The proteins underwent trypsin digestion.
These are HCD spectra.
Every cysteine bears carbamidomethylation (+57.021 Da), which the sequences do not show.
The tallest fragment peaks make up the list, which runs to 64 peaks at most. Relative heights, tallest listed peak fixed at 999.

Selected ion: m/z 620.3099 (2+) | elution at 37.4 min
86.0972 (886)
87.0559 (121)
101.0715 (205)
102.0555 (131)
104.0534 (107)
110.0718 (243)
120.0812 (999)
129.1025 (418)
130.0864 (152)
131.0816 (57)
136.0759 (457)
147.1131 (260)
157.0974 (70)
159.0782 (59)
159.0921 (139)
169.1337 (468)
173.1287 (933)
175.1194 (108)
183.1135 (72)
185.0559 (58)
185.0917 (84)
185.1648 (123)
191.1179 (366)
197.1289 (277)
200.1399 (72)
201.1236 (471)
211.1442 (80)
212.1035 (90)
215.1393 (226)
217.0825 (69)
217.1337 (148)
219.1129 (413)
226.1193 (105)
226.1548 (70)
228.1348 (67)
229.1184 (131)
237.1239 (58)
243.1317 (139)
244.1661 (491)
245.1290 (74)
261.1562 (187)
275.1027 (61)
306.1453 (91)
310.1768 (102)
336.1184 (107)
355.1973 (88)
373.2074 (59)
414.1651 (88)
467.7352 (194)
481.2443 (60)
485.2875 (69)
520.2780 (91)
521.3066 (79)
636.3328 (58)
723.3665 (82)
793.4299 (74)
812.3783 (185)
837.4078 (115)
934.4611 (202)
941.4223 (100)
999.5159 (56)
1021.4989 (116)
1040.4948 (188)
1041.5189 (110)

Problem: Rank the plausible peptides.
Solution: FASPNSDFLNK
Est. probability: 0.90
Alternative assignments: nothing close

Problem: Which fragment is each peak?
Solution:
mz,ion
147.1131,y(1)
261.1562,y(2)
521.3066,y(4)
636.3328,y(5)
723.3665,y(6)
837.4078,y(7)
934.4611,y(8)
467.7352,y(8)^2
1021.4989,y(9)
219.1129,b(2)
306.1453,b(3)
129.1025,y(1)-H2O
130.0864,y(1)-NH3
191.1179,a(2)
414.1651,int. PNSD
86.0972,immonium L/I
87.0559,immonium N
120.0812,immonium F

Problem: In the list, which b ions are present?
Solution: b2 and b3.

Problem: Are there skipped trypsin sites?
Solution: None present.

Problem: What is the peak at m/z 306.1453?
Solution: The peak at m/z 306.1453 belongs to b(3), i.e. the first 3 residues (FAS), charge 1+.

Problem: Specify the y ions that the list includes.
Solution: y1, y2, y4, y5, y6, y7, y8 and y9.